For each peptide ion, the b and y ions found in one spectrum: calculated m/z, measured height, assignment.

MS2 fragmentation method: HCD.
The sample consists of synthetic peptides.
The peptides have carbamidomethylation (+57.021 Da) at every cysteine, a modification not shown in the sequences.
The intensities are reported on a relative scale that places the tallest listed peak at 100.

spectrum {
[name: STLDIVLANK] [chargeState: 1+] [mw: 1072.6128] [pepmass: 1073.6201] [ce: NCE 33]
| mz | RA | label |
| ----- | ----- | ----- |
| 147.113 | 5 | y1 |
| 189.087 | 14 | b2 |
| 261.156 | 22 | y2 |
| 302.171 | 5 | b3 |
| 332.193 | 28 | y3 |
| 417.198 | 100 | b4 |
| 445.277 | 62 | y4 |
| 530.282 | 65 | b5 |
| 544.345 | 30 | y5 |
| 629.350 | 45 | b6 |
| 657.429 | 13 | y6 |
| 742.435 | 12 | b7 |
| 772.456 | 6 | y7 |
| 813.472 | 6 | b8 |
| 885.540 | 2 | y8 |
}

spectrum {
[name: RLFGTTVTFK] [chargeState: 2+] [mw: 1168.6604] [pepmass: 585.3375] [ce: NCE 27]
| mz | RA | label |
| ----- | ----- | ----- |
| 147.113 | 51 | y1 |
| 270.192 | 2 | b2 |
| 294.181 | 68 | y2 |
| 377.211 | 2 | y7²⁺ |
| 388.227 | 5 | b7²⁺ |
| 395.229 | 45 | y3 |
| 417.261 | 2 | b3 |
| 438.751 | 23 | b8²⁺ |
| 494.297 | 3 | y4 |
| 512.285 | 1 | b9²⁺ |
| 575.330 | 6 | b5 |
| 595.345 | 3 | y5 |
| 676.378 | 23 | b6 |
| 753.414 | 4 | y7 |
| 775.446 | 62 | b7 |
| 876.494 | 100 | b8 |
| 900.483 | 4 | y8 |
| 1013.567 | 8 | y9 |
| 1023.562 | 69 | b9 |
}

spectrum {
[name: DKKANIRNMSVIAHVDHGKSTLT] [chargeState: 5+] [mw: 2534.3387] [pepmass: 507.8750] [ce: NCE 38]
| mz | RA | label |
| ----- | ----- | ----- |
| 120.066 | 100 | y1 |
| 233.150 | 5 | y2 |
| 244.129 | 19 | b2 |
| 314.182 | 5 | b8³⁺ |
| 413.748 | 5 | b7²⁺ |
| 429.719 | 6 | y8²⁺ |
| 443.261 | 7 | b4 |
| 470.770 | 13 | b8²⁺ |
| 479.254 | 7 | y9²⁺ |
| 536.290 | 17 | b9²⁺ |
| 547.783 | 7 | y10²⁺ |
| 557.304 | 12 | b5 |
| 559.979 | 4 | b15³⁺ |
| 579.806 | 40 | b10²⁺ |
| 583.302 | 7 | y11²⁺ |
| 598.321 | 10 | b16³⁺ |
| 606.346 | 10 | y6 |
| 629.340 | 43 | b11²⁺ |
| 685.882 | 9 | b12²⁺ |
| 721.401 | 16 | b13²⁺ |
| 743.405 | 5 | y7 |
| 839.464 | 6 | b15²⁺ |
| 933.486 | 4 | y17²⁺ |
| 957.500 | 5 | y9 |
}

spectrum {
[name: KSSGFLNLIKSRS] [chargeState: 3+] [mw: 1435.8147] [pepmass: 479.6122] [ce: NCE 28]
| mz | RA | label |
| ----- | ----- | ----- |
| 106.050 | 1 | y1 |
| 216.134 | 3 | b2 |
| 239.143 | 2 | y4²⁺ |
| 262.151 | 1 | y2 |
| 295.685 | 6 | y5²⁺ |
| 303.166 | 1 | b3 |
| 310.674 | 1 | b6²⁺ |
| 349.183 | 14 | y3 |
| 352.227 | 4 | y6²⁺ |
| 360.188 | 1 | b4 |
| 367.695 | 4 | b7²⁺ |
| 409.248 | 5 | y7²⁺ |
| 424.237 | 2 | b8²⁺ |
| 465.790 | 4 | y8²⁺ |
| 477.278 | 40 | y4 |
| 507.256 | 6 | b5 |
| 539.324 | 3 | y9²⁺ |
| 567.835 | 9 | y10²⁺ |
| 590.362 | 21 | y5 |
| 611.351 | 40 | y11²⁺ |
| 620.340 | 5 | b6 |
| 654.867 | 100 | y12²⁺ |
| 703.446 | 5 | y6 |
| 734.383 | 11 | b7 |
| 817.489 | 7 | y7 |
| 847.467 | 9 | b8 |
| 930.573 | 2 | y8 |
| 960.551 | 1 | b9 |
}

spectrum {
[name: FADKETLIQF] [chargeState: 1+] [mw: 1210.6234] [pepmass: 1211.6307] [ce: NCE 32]
| mz | RA | label |
| ----- | ----- | ----- |
| 219.113 | 8 | b2 |
| 294.145 | 7 | y2 |
| 334.140 | 16 | b3 |
| 462.235 | 24 | b4 |
| 591.277 | 61 | b5 |
| 692.325 | 52 | b6 |
| 805.409 | 100 | b7 |
| 918.493 | 66 | b8 |
| 1046.552 | 16 | b9 |
}

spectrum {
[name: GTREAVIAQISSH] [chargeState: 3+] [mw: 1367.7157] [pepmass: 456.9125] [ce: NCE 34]
| mz | RA | label |
| ----- | ----- | ----- |
| 156.077 | 82 | y1 |
| 159.076 | 1 | b2 |
| 222.116 | 1 | y4²⁺ |
| 243.109 | 32 | y2 |
| 258.132 | 2 | b5²⁺ |
| 286.145 | 1 | y5²⁺ |
| 307.666 | 2 | b6²⁺ |
| 315.178 | 3 | b3 |
| 330.141 | 47 | y3 |
| 364.208 | 1 | b7²⁺ |
| 443.225 | 31 | y4 |
| 444.220 | 11 | b4 |
| 515.257 | 34 | b5 |
| 571.283 | 8 | y5 |
| 614.326 | 100 | b6 |
| 642.321 | 23 | y6 |
| 727.410 | 32 | b7 |
| 755.405 | 3 | y7 |
| 798.447 | 11 | b8 |
| 926.505 | 6 | b9 |
}

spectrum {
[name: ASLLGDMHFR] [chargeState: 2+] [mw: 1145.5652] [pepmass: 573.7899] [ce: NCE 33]
| mz | RA | label |
| ----- | ----- | ----- |
| 159.076 | 7 | b2 |
| 175.119 | 7 | y1 |
| 272.160 | 13 | b3 |
| 322.187 | 7 | y2 |
| 353.160 | 2 | y5²⁺ |
| 381.671 | 9 | y6²⁺ |
| 385.245 | 2 | b4 |
| 438.213 | 22 | y7²⁺ |
| 459.246 | 8 | y3 |
| 494.755 | 9 | y8²⁺ |
| 538.271 | 4 | y9²⁺ |
| 557.293 | 1 | b6 |
| 590.287 | 30 | y4 |
| 705.314 | 11 | y5 |
| 762.335 | 100 | y6 |
| 825.392 | 1 | b8 |
| 875.419 | 47 | y7 |
| 972.461 | 1 | b9 |
| 988.503 | 7 | y8 |
| 1075.535 | 1 | y9 |
}

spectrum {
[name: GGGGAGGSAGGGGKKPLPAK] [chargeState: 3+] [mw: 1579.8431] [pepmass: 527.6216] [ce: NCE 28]
| mz | RA | label |
| ----- | ----- | ----- |
| 115.050 | 3 | b2 |
| 147.113 | 3 | y1 |
| 172.072 | 3 | b3 |
| 229.093 | 9 | b4 |
| 300.130 | 19 | b5 |
| 315.203 | 3 | y3 |
| 357.152 | 3 | b6 |
| 505.311 | 5 | y11²⁺ |
| 540.830 | 7 | y12²⁺ |
| 584.346 | 5 | y13²⁺ |
| 612.857 | 21 | y14²⁺ |
| 641.367 | 100 | y15²⁺ |
| 676.886 | 23 | y16²⁺ |
| 705.397 | 12 | y17²⁺ |
| 733.907 | 11 | y18²⁺ |
}